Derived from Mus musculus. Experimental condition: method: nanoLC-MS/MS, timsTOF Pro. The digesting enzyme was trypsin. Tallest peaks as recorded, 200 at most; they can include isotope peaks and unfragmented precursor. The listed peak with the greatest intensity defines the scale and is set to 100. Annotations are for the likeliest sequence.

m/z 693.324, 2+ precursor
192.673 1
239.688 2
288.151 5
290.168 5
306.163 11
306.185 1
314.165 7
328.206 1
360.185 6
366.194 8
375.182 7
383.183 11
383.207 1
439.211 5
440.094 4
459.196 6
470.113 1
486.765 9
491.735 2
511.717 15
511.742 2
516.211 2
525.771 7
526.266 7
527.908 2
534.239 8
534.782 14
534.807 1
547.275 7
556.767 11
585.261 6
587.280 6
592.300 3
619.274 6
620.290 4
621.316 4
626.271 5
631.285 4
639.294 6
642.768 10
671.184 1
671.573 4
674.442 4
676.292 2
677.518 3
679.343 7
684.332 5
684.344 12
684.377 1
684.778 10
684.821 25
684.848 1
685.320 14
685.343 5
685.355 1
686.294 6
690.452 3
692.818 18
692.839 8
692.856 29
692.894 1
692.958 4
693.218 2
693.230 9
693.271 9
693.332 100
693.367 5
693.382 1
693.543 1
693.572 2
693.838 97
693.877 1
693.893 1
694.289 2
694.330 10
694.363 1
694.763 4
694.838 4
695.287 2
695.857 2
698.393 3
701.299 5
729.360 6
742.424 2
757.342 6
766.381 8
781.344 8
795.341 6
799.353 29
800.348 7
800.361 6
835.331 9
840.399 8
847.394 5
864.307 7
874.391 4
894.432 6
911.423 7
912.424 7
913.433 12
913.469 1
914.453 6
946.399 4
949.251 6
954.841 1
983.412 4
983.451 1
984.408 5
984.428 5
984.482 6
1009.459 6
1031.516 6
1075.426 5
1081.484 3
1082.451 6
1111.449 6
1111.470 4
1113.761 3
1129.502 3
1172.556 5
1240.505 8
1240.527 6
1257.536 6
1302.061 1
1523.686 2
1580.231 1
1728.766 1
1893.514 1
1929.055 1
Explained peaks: no ion series assigned
Leading candidate: no reliable match